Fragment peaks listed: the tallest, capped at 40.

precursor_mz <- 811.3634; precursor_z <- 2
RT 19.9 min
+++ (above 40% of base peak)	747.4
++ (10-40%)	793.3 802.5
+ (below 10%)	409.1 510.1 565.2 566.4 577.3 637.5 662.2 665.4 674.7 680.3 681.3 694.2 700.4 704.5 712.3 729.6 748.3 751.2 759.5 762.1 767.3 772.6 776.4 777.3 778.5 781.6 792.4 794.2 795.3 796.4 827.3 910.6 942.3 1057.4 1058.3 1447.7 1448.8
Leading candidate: LTAHSSDDDDRAYR
Chance of being right: 99%
PTMs: none
Formula: C65H100N22O27
Theoretical neutral mass: 1620.7128 Da
Error: -0.4 ppm
Share of listed intensity explained: 33%
Precursor neutral mass: 1620.712 Da
Order taken from the database: L1-T2, A3-D7, A12-R14
What each peak is:
409.1 → y3
565.2 → y4
566.4 → y4 13C
662.2 → y5-H2O
680.3 → y5
681.3 → y5 13C
694.2 → b7-H2O
704.5 → y12++
712.3 → b7
777.3 → y6-H2O
795.3 → y6
796.4 → y6 13C
802.5 → prec-H2O++
827.3 → b8
942.3 → b9
1057.4 → b10
1058.3 → b10 13C

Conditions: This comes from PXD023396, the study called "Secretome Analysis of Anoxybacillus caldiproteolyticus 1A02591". Taxonomy: Thermaerobacillus caldiproteolyticus. Secreted proteases of a thermophilic deep-sea hydrothermal vent bacterium were surveyed to understand its role in organic nitrogen degradation. The strain was grown in casein medium and the culture supernatant proteome was analysed in a single run. The sample: strain: 1A02591; material: culture supernatant (secretome); medium: casein medium (0.3% casein, 0.2% yeast extract, artificial seawater, pH 7.5); time: 12 h growth at 55°C; extract: TCA/acetone precipitated proteins, trypsin digest; genome: JAEILW000000000. Peptides were produced with trypsin as the protease. Spectra were acquired by CID fragmentation; the instrument was LTQ Orbitrap Elite. Fragment m/z values are accurate only to about 0.5.